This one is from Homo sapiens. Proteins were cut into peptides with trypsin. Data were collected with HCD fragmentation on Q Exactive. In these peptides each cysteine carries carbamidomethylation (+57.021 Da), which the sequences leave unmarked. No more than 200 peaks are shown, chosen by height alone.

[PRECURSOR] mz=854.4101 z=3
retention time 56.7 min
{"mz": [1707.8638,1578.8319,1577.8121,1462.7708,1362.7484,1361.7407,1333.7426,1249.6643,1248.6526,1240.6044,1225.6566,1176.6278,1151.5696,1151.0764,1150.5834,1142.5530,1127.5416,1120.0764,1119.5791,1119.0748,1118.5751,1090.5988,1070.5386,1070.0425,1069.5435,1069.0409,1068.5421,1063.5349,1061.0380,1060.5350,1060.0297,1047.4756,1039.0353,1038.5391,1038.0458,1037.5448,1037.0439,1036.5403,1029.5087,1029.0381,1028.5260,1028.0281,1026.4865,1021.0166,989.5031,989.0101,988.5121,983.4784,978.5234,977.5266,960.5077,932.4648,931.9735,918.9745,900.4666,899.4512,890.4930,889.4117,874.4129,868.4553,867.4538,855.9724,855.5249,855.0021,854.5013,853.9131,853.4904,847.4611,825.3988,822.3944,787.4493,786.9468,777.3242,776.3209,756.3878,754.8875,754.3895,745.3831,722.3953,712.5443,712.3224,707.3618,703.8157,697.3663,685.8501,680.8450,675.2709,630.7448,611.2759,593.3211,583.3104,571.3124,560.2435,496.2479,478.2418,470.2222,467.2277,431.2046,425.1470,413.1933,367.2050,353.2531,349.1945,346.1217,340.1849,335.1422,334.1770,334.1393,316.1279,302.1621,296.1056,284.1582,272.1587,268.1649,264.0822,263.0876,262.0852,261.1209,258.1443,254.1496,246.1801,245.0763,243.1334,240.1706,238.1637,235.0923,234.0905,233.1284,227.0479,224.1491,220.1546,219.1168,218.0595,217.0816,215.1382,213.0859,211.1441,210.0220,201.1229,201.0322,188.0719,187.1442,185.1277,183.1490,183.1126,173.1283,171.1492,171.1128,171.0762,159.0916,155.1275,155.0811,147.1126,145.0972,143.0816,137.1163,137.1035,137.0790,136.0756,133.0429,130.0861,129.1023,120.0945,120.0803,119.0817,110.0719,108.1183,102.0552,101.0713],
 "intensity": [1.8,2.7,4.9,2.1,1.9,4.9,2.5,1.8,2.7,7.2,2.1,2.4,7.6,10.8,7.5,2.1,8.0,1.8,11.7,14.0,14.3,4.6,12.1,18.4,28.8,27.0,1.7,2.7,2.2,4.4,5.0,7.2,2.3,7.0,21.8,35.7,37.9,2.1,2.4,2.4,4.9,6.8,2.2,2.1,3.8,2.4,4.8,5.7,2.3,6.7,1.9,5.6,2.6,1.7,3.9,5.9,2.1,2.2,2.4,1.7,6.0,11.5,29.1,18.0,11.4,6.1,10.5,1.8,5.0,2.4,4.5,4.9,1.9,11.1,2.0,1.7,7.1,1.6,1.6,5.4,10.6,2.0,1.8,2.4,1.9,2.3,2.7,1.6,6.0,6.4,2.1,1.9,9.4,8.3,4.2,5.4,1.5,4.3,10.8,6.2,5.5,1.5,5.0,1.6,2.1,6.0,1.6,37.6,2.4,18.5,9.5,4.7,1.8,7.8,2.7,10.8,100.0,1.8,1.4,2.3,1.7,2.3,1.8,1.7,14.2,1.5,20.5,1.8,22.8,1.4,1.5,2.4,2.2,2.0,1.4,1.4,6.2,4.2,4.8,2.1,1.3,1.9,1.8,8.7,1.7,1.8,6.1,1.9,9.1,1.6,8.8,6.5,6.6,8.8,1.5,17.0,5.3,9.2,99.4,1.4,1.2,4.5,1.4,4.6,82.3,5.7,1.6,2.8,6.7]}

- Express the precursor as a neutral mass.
  (m/z − 1.00728) × 3 = 2560.208 Da.

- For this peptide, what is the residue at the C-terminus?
  K, lysine.

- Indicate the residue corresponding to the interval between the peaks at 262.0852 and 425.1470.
  That is a gap of 163.0618, so it matches tyrosine (Y) (residue mass 163.0633).

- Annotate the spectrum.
  102.0552	immonium E
133.0429	immonium C(cam)
136.0756	immonium Y
137.0790	immonium Y isotope
137.1163	y1-H2O
155.1275	y1
234.0905	a2
235.0923	a2 isotope
238.1637	y2-CH4SO
254.1496	int(LGT-H2O)
258.1443	int(SLG)
262.0852	b2
263.0876	b2 isotope
272.1587	int(LGT)
302.1621	y2
340.1849	int(PLE)
346.1217	int(TDE)
367.2050	y3-CH4SO
413.1933	y3-H2O
425.1470	b3
431.2046	y3
496.2479	y4-CH4SO
560.2435	y4
611.2759	y5-CH4SO
675.2709	y5
680.8450	y12++
712.3224	y6-CH4SO
776.3209	y6
777.3242	y6 isotope
867.4538	y16-CH4SO++
889.4117	y7
899.4512	y16++
983.4784	y9-CH4SO
1037.0439	y19-CH4SO++
1037.5448	y19-CH4SO++ isotope
1038.0458	y19-CH4SO++ 2nd isotope
1038.5391	y19-CH4SO++ 3rd isotope
1047.4756	y9
1060.0297	y19-H2O++
1060.5350	y19-H2O++ isotope
1061.0380	y19-H2O++ 2nd isotope
1069.0409	y19++
1069.5435	y19++ isotope
1070.0425	y19++ 2nd isotope
1070.5386	y19++ 3rd isotope
1118.5751	y20-CH4SO++
1119.0748	y20-CH4SO++ isotope
1119.5791	y20-CH4SO++ 2nd isotope
1120.0764	y20-CH4SO++ 3rd isotope
1142.5530	y10-H2O
1150.5834	y20++
1151.0764	y20++ isotope
1151.5696	y20++ 2nd isotope

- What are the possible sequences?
  TCYPLESR[+10.0083]PSLSLGTITDEEM[+15.9949]K[+8.0142]
How sure: high, 99%

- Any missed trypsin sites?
  Zero.

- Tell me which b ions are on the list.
  b2 and b3.

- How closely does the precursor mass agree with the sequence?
  The mass error is -2.8 ppm, as the calculated m/z is 854.4125.